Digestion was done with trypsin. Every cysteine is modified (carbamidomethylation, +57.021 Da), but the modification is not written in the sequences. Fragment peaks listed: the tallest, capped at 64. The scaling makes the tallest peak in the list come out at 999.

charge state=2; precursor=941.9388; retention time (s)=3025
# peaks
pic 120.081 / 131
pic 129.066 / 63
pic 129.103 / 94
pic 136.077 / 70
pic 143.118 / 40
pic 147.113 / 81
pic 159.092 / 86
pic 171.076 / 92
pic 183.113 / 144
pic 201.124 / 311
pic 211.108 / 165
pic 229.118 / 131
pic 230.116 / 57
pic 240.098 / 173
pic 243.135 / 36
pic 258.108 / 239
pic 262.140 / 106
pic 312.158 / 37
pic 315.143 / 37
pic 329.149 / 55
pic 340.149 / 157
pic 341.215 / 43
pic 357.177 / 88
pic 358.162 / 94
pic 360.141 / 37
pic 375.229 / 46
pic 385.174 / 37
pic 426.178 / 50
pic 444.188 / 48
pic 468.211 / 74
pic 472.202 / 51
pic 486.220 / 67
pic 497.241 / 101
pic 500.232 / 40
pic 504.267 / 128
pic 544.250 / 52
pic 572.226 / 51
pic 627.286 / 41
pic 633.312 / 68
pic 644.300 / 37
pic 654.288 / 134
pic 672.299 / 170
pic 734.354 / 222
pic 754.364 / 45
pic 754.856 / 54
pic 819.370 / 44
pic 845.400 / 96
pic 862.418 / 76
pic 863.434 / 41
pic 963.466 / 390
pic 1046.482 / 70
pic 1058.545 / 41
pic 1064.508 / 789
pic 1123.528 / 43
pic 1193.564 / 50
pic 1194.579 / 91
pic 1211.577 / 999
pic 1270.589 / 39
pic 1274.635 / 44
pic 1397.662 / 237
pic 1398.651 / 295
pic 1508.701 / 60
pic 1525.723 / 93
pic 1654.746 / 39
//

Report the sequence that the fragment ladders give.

A precursor at m/z 941.9388 with charge 2+ means a neutral mass of 1881.863 Da.

The y-ion series, read from the C-terminus, with a start of 19.018 (water plus a proton):
y1 147.113: +128.095 = K
y2 262.140: +115.027 = maybe D
y3 375.229: +113.089 = L/I
y4 504.267: +129.038 = E
y5 633.312: +129.045 = E
y6 734.354: +101.042 = T
y7 862.418: +128.064 = Q
y8 963.466: +101.048 = T
y9 1064.508: +101.042 = T
y10 1211.577: +147.069 = F
y11 1397.662: +186.085 = W
y12 1525.723: +128.061 = Q
y13 1654.746: +129.023 = E
End of the y ladder to MH+: 228.12 = tentatively D + L/I, or E + V, order unknown

From a start of one proton (1.007), the b ions read from the N-terminal end:
b2 229.118: +228.111 = tentatively D + L/I, or E + V, or M + P, order unknown
b3 358.162: +129.044 = E
b4 486.220: +128.058 = Q
b5 672.299: +186.079 = W
b6 819.370: +147.071 = F

Reading, N- to C-terminus: <228.111>EQWFTTQTEEL<115.027>K (unresolved stretches are given as masses). L stands for leucine or isoleucine, which have the same mass.

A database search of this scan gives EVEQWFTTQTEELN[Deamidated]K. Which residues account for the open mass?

The gap of 228.111 is EV, calculated 228.111.
The gap of 115.027 is N[Deamidated], calculated 115.027.
Whole peptide: calculated 1881.863 Da, measured 1881.863.

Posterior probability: 0.99
What each peak is:
| m/z | ion |
|---|---|
| 1211.577 | y10 |
| 1064.508 | y9 |
| 963.466 | y8 |
| 201.124 | a2 |
| 258.108 | internal EQ |
| 1397.662 | y11 |
| 734.354 | y6 |
| 240.098 | internal EQ-18 |
| 672.299 | b5 |
| 211.108 | b2-18 |
| 340.149 | b3-18 |
| 654.288 | b5-18 |
| 229.118 | b2 |
| 120.081 | immonium F |
| 504.267 | y4 |
| 262.140 | y2 |
| 845.400 | y7-17 |
| 129.103 | y1-18 |
| 358.162 | b3 |
| 1525.723 | y12 |
| 357.177 | internal VEQ |
| 159.092 | immonium W |
| 147.113 | y1 |
| 862.418 | y7 |
| 468.211 | b4-18 |
| 633.312 | y5 |
| 486.220 | b4 |
| 1508.701 | y12-17 |
| 230.116 | internal TQ |
| 754.856 | y12-17(2+) |
| 426.178 | internal EQW-18 |
| 1193.564 | y10-18 |
| 444.188 | internal EQW |
| 375.229 | y3 |
| 754.364 | y12-18(2+) |
| 819.370 | b6 |
| 1654.746 | y13 |
| 360.141 | internal TEE |
| 315.143 | internal QW |
| 243.135 | internal EL |